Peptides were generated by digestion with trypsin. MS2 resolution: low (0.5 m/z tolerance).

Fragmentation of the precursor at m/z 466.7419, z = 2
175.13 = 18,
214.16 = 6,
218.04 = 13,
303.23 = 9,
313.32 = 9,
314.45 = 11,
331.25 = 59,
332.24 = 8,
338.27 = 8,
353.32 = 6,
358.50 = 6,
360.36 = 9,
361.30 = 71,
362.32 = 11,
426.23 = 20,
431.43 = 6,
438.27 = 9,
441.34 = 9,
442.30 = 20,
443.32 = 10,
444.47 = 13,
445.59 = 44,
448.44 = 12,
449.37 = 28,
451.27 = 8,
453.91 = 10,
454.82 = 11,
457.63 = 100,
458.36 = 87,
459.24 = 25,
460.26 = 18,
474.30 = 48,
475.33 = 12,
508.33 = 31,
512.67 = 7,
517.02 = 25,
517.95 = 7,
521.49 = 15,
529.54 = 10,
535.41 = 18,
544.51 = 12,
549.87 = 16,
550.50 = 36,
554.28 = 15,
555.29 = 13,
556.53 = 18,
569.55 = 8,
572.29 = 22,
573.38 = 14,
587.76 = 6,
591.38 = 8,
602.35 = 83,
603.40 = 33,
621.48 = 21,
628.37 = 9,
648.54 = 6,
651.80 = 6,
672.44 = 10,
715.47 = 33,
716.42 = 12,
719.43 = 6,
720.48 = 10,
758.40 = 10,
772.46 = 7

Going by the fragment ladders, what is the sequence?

With a charge of 2+, the precursor at m/z 466.7419 amounts to 931.469 Da as a neutral molecule.

y-ion series, C-terminus onward, starting at 19.018 (water plus a proton):
y1 175.13: +156.11 = R
y2 361.30: +186.17 = W
y3 474.30: +113.00 = L/I
y4 602.35: +128.05 = K/Q
y5 715.47: +113.12 = L/I
y6 772.46: +56.99 = G
Gap from the last y ion to MH+: 160.02 = C(+57.02)

Series: b; read from: N-terminus; start: a proton (1.007):
b2 218.04: +217.03 = perhaps C(+57.02) + G (order unknown)
b3 331.25: +113.21 = L/I
b5 572.29: +241.04 = perhaps K/Q + L/I (order unknown)
b6 758.40: +186.11 = W
Difference between MH+ less water and the last b ion: 156.07 = R

The sequence assigned to this spectrum is C(cam)GLQIWR, and its computed mass is 931.470 Da. These steps cannot tell L from I or K from Q.

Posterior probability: 99%
Identified fragments: 175.13: y(1), 218.04: b(2), 303.23: a(3), 331.25: b(3), 361.30: y(2), 362.32: y(2) 13C, 457.63: precursor-H2O++, 474.30: y(3), 475.33: y(3) 13C, 554.28: b(5)-H2O, 572.29: b(5), 602.35: y(4), 603.40: y(4) 13C, 715.47: y(5), 716.42: y(5) 13C, 758.40: b(6), 772.46: y(6)